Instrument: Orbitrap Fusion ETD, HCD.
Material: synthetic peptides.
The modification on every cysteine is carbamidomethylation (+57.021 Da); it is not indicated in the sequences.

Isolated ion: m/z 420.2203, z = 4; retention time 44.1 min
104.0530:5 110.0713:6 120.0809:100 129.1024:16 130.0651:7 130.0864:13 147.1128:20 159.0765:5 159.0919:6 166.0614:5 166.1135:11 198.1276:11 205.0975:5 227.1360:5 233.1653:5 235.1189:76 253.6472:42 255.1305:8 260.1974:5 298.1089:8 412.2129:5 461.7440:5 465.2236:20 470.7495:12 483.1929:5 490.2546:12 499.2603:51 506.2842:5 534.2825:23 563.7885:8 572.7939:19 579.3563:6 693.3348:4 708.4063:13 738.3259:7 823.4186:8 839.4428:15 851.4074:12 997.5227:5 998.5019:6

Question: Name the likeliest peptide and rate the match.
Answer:
1) PHWLFGTMERYLK (confidence 99%)

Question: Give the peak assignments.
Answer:
y1 147.1128
y2 260.1974
y4 579.3563
y5 708.4063
y7++ 470.7495
y8 997.5227
y8++ 499.2603
y9++ 572.7939
b2 235.1189
b4 534.2825
y1-H2O 129.1024
y1-NH3 130.0864
y7-H2O++ 461.7440
y8-H2O++ 490.2546
y9-H2O++ 563.7885
a4 506.2842
precursor++ 839.4428
int GT 159.0765
int FG 205.0975
imm(M) 104.0530
imm(H) 110.0713
imm(F) 120.0809
imm(W) 159.0919